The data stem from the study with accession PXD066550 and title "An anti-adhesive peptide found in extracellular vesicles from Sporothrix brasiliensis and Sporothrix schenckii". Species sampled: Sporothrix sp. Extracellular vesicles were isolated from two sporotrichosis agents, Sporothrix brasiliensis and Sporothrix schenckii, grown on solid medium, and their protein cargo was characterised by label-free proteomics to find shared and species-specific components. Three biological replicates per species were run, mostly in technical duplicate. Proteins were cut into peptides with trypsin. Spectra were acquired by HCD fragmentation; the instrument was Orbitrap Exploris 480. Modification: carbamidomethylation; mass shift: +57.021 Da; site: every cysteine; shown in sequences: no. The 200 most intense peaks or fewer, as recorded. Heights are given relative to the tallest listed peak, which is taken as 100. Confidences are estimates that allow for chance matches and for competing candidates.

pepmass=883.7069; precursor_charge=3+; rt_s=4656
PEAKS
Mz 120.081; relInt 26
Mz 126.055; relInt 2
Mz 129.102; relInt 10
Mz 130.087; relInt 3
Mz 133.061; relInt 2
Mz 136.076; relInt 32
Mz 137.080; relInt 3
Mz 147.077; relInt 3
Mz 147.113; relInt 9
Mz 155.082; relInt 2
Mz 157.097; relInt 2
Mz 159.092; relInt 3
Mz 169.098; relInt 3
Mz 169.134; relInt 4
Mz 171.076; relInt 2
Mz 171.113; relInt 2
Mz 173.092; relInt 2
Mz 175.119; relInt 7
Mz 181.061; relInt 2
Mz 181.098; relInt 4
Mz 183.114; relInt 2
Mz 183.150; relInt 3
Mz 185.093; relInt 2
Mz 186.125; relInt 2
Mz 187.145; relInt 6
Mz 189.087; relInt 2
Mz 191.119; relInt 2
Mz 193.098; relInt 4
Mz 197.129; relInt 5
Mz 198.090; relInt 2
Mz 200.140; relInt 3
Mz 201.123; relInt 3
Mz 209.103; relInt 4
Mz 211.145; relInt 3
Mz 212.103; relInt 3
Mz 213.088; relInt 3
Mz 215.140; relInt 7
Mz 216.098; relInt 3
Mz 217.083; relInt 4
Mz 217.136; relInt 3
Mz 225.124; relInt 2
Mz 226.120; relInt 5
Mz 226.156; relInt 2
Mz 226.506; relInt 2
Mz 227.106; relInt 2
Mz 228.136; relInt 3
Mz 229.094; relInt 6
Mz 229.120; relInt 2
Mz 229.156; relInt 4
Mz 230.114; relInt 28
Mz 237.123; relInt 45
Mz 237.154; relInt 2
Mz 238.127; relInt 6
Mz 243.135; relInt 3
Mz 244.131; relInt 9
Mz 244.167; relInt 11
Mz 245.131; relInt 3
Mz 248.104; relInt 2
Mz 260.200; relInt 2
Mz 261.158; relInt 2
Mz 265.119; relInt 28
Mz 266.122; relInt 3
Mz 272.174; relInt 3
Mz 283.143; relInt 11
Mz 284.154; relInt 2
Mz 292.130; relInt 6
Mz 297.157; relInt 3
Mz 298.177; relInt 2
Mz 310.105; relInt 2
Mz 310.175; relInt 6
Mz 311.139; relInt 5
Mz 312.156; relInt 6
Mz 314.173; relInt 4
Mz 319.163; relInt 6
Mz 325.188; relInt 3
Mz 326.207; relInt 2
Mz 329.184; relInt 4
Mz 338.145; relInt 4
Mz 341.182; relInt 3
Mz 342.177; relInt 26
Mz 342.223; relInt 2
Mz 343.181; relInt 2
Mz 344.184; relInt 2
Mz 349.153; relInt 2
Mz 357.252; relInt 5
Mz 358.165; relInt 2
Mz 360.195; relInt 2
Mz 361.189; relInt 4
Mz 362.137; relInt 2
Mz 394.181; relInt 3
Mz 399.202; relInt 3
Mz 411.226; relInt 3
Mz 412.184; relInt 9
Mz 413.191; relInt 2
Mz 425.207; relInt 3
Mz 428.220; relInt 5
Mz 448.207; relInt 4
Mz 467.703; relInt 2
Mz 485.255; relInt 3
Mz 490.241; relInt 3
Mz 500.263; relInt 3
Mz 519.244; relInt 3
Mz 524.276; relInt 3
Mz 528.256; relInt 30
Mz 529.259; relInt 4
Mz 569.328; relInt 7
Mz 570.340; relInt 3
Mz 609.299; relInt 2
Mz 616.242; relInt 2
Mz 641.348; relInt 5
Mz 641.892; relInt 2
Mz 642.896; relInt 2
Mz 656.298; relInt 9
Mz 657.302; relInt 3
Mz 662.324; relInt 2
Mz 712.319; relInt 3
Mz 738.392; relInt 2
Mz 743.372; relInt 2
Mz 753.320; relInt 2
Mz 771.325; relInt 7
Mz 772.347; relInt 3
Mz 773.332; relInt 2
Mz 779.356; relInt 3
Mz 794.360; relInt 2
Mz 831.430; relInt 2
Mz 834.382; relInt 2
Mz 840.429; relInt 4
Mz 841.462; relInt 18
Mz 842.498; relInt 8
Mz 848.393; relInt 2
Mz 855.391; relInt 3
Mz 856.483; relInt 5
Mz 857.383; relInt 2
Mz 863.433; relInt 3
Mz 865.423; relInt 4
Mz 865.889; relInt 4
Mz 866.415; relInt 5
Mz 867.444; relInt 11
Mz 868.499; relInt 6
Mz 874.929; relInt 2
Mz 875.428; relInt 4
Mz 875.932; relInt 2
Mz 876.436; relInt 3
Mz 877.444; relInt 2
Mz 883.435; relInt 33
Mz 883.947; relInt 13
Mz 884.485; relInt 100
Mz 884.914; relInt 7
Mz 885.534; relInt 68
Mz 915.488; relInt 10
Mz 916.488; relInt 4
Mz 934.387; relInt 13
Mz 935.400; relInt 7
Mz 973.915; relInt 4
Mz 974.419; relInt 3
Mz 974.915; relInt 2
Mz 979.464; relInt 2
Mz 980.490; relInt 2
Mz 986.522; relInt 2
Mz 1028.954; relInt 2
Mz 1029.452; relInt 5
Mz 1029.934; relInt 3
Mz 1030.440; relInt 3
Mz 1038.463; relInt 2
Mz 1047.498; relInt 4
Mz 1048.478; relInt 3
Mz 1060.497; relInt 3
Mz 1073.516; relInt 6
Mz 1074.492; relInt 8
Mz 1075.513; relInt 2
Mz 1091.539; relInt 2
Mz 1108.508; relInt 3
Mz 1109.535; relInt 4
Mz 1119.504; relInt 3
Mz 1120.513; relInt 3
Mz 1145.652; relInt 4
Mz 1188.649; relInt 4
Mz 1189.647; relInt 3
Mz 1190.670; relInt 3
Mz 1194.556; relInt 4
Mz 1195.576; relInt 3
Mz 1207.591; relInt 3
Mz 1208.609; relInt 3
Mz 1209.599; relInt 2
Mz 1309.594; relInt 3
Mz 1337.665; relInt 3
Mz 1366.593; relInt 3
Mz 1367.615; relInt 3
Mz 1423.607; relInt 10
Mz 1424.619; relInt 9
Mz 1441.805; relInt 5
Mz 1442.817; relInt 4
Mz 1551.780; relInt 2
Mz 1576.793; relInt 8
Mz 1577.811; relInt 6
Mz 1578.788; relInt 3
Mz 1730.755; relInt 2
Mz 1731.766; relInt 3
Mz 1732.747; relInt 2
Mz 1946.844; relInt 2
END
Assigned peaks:
mz,ion
120.081,imm(F)
129.102,y_1-H2O
130.087,y_1-NH3
136.076,imm(Y)
137.080,imm(Y) isotope
147.113,y_1
237.123,a_2
238.127,a_2 isotope
244.131,y_2-H2O
265.119,b_2
266.122,b_2 isotope
319.163,y_3
338.145,int HAE
394.181,b_3-H2O
412.184,b_3
413.191,b_3 isotope
448.207,y_4
467.703,y_8++
519.244,y_5
656.298,y_6
657.302,y_6 isotope
712.319,y_13++
753.320,y_7-H2O
771.325,y_7
934.387,y_8
973.915,y_18++
974.419,y_18++ isotope
974.915,y_18++ 2nd isotope
1029.452,y_9-H2O
1194.556,y_10
1309.594,y_11
1366.593,y_12
1423.607,y_13
1424.619,y_13 isotope
1730.755,y_16
1731.766,y_16 isotope
1946.844,y_18
Possible sequences:
  TYFYQSESGYGGDFIYDHAEGDK, firm
Mods: none
Monoisotopic mass: 2648.0979 Da
Precursor mass error: +0.4 ppm
Matched intensity: 26%
Bond coverage: 15 of 22
Protein match: Histone chaperone (NAP1, A0ABP0D754)
Location: 237-259
Residues the ladder does not order: T1-Y2, Y4-Q5, S6-E7, S8-Y10, F14-I15, G21-D22